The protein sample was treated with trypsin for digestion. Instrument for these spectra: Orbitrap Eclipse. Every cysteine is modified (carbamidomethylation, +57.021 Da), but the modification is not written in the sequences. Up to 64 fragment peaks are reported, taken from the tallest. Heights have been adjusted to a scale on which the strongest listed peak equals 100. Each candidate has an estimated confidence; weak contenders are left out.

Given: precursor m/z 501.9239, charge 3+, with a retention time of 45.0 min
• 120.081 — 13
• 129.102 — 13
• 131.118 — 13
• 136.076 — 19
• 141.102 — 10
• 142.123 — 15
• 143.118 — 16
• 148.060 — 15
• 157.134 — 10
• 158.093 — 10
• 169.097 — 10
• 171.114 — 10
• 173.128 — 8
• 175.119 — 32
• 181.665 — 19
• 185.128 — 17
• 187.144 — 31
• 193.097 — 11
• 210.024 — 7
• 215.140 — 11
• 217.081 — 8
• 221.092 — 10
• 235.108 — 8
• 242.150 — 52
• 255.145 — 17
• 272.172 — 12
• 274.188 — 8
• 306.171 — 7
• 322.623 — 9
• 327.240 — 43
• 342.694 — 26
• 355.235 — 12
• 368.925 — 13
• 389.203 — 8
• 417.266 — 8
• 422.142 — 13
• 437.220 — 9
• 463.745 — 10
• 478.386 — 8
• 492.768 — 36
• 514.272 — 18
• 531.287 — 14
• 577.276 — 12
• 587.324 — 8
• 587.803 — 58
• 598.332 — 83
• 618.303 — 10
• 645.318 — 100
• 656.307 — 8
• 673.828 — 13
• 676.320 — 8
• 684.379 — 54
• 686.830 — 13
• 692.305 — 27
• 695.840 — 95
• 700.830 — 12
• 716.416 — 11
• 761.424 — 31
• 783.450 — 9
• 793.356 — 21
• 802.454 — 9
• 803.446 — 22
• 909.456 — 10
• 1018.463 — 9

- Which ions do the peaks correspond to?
  - 175.119: y_1 +R
- 272.172: y_2 +P
- 598.332: y_5 +PTQ
- 463.745: y_8(2+) +GRD
- 514.272: y_9(2+) +T
- 587.803: y_10(2+) +F
- 645.318: y_11(2+) +D
- 695.840: y_12(2+) +T
- 215.140: b_2 +IT
- 158.093: y_1-NH3
- 255.145: y_2-NH3
- 909.456: y_8-NH3
- 686.830: y_12-H2O(2+)
- 187.144: a_2
- 217.081: int. TD
- 120.081: F immonium

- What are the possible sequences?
  ITDFTGRDPTQPR
Confidence: 0.99

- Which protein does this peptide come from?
  Uncharacterized protein Rv2242 (Rv2242, P9WPH5), residues 382 to 394.

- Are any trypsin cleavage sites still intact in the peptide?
  The peptide has 1, after R7.

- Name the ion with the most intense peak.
  That's y_11(2+) at m/z 645.318, in other words the last 11 residues (DFTGRDPTQPR), charge 2+.

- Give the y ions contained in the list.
  y1, y2, y5, y8, y9, y10, y11 and y12.